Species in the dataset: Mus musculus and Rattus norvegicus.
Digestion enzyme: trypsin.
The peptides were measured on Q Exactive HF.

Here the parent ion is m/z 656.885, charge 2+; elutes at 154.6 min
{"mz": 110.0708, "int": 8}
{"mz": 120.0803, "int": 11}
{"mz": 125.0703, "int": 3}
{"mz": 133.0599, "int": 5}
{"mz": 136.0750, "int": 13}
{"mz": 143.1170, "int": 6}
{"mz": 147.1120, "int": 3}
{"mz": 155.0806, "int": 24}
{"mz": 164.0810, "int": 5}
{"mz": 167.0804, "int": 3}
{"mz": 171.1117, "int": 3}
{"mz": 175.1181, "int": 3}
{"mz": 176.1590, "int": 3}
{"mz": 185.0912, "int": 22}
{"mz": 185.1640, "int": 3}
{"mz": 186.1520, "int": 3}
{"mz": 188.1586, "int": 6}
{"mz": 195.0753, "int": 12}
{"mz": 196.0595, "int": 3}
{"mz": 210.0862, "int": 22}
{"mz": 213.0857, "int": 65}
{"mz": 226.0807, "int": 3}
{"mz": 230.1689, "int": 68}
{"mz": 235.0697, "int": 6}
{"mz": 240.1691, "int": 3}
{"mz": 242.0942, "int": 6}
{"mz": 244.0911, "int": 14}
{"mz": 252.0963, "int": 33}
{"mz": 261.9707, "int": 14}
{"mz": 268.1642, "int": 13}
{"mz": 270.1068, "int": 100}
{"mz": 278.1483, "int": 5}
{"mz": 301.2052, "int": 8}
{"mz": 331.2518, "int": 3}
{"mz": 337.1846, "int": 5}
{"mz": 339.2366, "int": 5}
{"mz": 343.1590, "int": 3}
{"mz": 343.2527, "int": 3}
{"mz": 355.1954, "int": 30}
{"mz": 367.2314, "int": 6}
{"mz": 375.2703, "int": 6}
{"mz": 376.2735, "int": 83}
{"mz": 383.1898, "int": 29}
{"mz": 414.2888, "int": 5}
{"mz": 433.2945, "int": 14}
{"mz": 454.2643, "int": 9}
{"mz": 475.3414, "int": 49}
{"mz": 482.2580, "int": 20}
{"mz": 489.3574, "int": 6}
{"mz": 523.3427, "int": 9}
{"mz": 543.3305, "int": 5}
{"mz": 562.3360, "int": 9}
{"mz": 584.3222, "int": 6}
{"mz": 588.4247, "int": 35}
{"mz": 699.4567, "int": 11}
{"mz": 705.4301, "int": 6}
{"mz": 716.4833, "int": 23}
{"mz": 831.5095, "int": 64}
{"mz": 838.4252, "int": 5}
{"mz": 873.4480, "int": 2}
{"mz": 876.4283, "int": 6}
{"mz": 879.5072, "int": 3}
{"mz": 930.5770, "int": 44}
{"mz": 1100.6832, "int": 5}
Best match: DPGLVDQLVK(+229.16) [99%]
Theoretical neutral mass: 1311.7601 Da; Backbone bonds with an ion: 8 of 9; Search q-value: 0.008; Neutral mass: 1311.755 Da; Residues whose order the peaks leave open: D1-P2
Annotation:
{"mz": 110.0708, "int": 8} = none
{"mz": 120.0803, "int": 11} = none
{"mz": 125.0703, "int": 3} = none
{"mz": 133.0599, "int": 5} = none
{"mz": 136.0750, "int": 13} = none
{"mz": 143.1170, "int": 6} = int. GL-CO
{"mz": 147.1120, "int": 3} = none
{"mz": 155.0806, "int": 24} = int. PG
{"mz": 164.0810, "int": 5} = none
{"mz": 167.0804, "int": 3} = none
{"mz": 171.1117, "int": 3} = int. GL
{"mz": 175.1181, "int": 3} = none
{"mz": 176.1590, "int": 3} = none
{"mz": 185.0912, "int": 22} = a2
{"mz": 185.1640, "int": 3} = none
{"mz": 186.1520, "int": 3} = none
{"mz": 188.1586, "int": 6} = none
{"mz": 195.0753, "int": 12} = b2-H2O
{"mz": 196.0595, "int": 3} = none
{"mz": 210.0862, "int": 22} = none
{"mz": 213.0857, "int": 65} = b2
{"mz": 226.0807, "int": 3} = none
{"mz": 230.1689, "int": 68} = intact tag
{"mz": 235.0697, "int": 6} = none
{"mz": 240.1691, "int": 3} = none
{"mz": 242.0942, "int": 6} = none
{"mz": 244.0911, "int": 14} = int. DQ
{"mz": 252.0963, "int": 33} = b3-H2O
{"mz": 261.9707, "int": 14} = none
{"mz": 268.1642, "int": 13} = int. PGL
{"mz": 270.1068, "int": 100} = b3
{"mz": 278.1483, "int": 5} = none
{"mz": 301.2052, "int": 8} = none
{"mz": 331.2518, "int": 3} = none
{"mz": 337.1846, "int": 5} = none
{"mz": 339.2366, "int": 5} = none
{"mz": 343.1590, "int": 3} = int. VDQ
{"mz": 343.2527, "int": 3} = none
{"mz": 355.1954, "int": 30} = a4
{"mz": 367.2314, "int": 6} = int. PGLV
{"mz": 375.2703, "int": 6} = none
{"mz": 376.2735, "int": 83} = y1
{"mz": 383.1898, "int": 29} = b4
{"mz": 414.2888, "int": 5} = none
{"mz": 433.2945, "int": 14} = none
{"mz": 454.2643, "int": 9} = a5
{"mz": 475.3414, "int": 49} = y2
{"mz": 482.2580, "int": 20} = b5
{"mz": 489.3574, "int": 6} = none
{"mz": 523.3427, "int": 9} = none
{"mz": 543.3305, "int": 5} = none
{"mz": 562.3360, "int": 9} = none
{"mz": 584.3222, "int": 6} = none
{"mz": 588.4247, "int": 35} = y3
{"mz": 699.4567, "int": 11} = y4-NH3
{"mz": 705.4301, "int": 6} = none
{"mz": 716.4833, "int": 23} = y4
{"mz": 831.5095, "int": 64} = y5
{"mz": 838.4252, "int": 5} = b8
{"mz": 873.4480, "int": 2} = none
{"mz": 876.4283, "int": 6} = none
{"mz": 879.5072, "int": 3} = none
{"mz": 930.5770, "int": 44} = y6
{"mz": 1100.6832, "int": 5} = y8